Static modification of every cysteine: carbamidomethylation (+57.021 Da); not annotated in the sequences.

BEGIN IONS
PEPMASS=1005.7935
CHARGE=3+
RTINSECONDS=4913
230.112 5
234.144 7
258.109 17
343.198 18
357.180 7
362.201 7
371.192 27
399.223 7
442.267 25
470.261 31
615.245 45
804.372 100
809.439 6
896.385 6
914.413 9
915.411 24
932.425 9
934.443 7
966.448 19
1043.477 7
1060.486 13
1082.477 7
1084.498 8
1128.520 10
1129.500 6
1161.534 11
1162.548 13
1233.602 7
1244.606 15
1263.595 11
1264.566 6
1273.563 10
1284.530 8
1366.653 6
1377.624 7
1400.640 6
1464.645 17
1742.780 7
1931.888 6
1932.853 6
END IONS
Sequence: AEGLVPLECDPPSSVSDTTQQPSEEQSK
Match confidence: 0.90
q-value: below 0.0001; Organism: Cricetulus griseus; Precursor neutral mass: 3014.359 Da; Order taken from the database: A1-G3, P6-E8, C9-D10, P11-V15, D17-T18, P22-E25, S27-K28
Peak identities: 234.144 y2 +SK, 362.201 y3 +Q, 804.372 y7, 932.425 y8 +Q, 1060.486 y9 +Q, 1161.534 y10 +T, 1377.624 y12 +DT, 1464.645 y13 +S, 1931.888 y18, 966.448 y18++, 1273.563 y23++, 258.109 b3 +AEG, 371.192 b4 +L, 470.261 b5 +V, 809.439 b8 +PLE, 1084.498 b10 +CD, 914.413 y8-H2O, 915.411 y8-NH3, 1043.477 y9-NH3, 1264.566 y23-H2O++, 230.112 a3, 343.198 a4, 442.267 a5, 399.223 int EGLV, 615.245 int PLECD

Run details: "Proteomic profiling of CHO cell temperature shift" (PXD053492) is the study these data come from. The origin of the sample is Cricetulus griseus. Conditions of this sample: strain: CHO-K1 (monoclonal antibody producing); material: cells; medium: SFM-II; treatment: 37 °C (no shift). The digestion used trypsin. Measured on Orbitrap Eclipse (HCD).